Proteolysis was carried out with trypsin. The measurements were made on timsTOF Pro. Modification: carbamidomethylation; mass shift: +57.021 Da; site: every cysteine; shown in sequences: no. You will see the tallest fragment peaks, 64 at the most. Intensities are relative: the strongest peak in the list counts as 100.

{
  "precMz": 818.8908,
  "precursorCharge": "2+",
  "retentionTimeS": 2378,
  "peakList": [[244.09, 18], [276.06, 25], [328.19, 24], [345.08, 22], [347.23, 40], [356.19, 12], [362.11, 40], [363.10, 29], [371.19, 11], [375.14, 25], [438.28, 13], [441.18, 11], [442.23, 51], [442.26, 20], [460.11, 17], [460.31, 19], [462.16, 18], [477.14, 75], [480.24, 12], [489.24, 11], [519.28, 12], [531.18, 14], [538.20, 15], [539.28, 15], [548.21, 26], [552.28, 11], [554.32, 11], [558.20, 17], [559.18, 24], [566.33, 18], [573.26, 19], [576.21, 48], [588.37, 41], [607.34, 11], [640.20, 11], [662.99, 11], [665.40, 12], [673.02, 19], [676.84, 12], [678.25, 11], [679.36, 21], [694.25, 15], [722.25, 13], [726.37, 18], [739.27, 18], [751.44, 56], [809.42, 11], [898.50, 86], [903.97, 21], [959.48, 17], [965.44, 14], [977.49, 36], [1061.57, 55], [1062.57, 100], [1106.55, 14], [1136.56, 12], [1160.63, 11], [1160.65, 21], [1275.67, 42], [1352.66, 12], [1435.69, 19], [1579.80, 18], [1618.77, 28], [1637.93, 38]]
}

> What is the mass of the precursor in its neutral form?
It is 1635.767 Da, since (m/z − 1.00728) × 2 gives that value.

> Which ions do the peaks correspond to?
347.23 [y3], 460.31 [y4], 588.37 [y5], 751.44 [y6], 898.50 [y7], 1061.57 [y8], 1160.63 [y9], 1275.67 [y10], 1435.69 [y11], 362.11 [b3], 477.14 [b4], 576.21 [b5], 739.27 [b6], 345.08 [b3-NH3], 460.11 [b4-NH3], 558.20 [b5-H2O], 559.18 [b5-NH3], 722.25 [b6-NH3], 548.21 [a5], 276.06 [int. CD], 363.10 [int. SCD], 375.14 [int. CDV], 442.26 [int. QISL], 462.16 [int. SCDV], 538.20 [int. CDVY], 552.28 [int. FYQI]

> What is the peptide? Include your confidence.
NSCDVYFYQISLK (0.99)

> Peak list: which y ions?
y3, y4, y5, y6, y7, y8, y9, y10 and y11.

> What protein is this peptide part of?
Cell elongation specific D,D-transpeptidase (CCNA_01615, A0A0H3C8J0), residues 389 to 401.

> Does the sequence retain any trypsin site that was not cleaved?
No missed sites.